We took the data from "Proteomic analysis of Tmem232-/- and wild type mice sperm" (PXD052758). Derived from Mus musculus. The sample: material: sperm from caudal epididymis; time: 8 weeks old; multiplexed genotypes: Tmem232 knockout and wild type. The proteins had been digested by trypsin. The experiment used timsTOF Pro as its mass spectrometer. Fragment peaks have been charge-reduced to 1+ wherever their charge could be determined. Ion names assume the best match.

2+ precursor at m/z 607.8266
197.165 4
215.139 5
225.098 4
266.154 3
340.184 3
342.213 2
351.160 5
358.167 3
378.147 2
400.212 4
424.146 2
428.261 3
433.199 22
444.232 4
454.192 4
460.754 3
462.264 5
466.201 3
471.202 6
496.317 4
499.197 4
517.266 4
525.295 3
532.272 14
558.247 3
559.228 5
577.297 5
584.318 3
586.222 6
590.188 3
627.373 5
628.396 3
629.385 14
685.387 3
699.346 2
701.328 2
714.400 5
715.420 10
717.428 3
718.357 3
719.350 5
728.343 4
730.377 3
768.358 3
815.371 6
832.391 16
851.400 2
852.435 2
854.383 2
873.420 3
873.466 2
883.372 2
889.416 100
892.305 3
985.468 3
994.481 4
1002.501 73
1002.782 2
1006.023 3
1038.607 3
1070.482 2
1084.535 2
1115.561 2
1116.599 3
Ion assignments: 433.199 is y3 +EER, 532.272 is y4 +V, 718.357 is y5 +W, 832.391 is y6 +N, 889.416 is y7 +G, 1002.501 is y8 +L, 701.328 is y5-NH3, 351.160 is y5-NH3++, 815.371 is y6-NH3, 985.468 is y8-NH3
Plausible peptides: {"VLLGNWVEER": "99%"}
Error: -5.7 ppm
Cleavages seen: 6 of 9
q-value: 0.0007
Protein match: Cilia- and flagella-associated protein 107 (Cfap107, Q4KKZ1)
Protein's organism: Mus musculus
Stretches of unproven order: V1-L2, E8-R10